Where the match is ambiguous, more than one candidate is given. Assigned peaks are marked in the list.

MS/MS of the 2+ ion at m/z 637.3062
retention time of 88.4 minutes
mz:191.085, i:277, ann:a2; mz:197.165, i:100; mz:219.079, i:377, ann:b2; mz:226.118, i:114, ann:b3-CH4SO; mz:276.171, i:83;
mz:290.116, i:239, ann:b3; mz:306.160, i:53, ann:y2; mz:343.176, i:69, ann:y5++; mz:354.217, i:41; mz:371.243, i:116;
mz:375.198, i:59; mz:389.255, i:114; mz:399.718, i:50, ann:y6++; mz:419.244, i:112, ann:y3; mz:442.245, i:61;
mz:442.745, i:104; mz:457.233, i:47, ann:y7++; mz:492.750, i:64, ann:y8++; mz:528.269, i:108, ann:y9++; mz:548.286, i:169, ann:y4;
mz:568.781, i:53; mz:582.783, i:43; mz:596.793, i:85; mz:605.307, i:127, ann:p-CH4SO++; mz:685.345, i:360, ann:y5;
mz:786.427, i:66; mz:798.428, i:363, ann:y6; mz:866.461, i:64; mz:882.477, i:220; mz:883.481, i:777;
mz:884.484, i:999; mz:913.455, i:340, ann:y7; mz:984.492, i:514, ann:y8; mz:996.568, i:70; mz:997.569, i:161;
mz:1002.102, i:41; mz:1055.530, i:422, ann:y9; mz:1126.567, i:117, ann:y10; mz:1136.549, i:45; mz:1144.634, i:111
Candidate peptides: {"M(+15.99)AAADLHELMR": 0.99}
Formula: C52H88N16O17S2
Calculated mass: 1272.5955 Da
Precursor error: +1.9 ppm
Intensity explained: 53%
Cleavages seen: 9 of 10
Protein match: Adenylylsulfate reductase, alpha subunit (apsA, Q8KE27)
Protein positions: 577-587
Precursor neutral mass: 1272.598 Da
Order not shown by the fragments: M10-R11

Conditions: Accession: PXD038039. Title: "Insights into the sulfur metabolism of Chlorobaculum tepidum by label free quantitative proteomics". The analysed material came from Chlorobaculum tepidum TLS. Sample details: material: whole cell lysate; time: 20 hours post incubation. Digestion of the proteins employed trypsin. Fragmentation was done with HCD.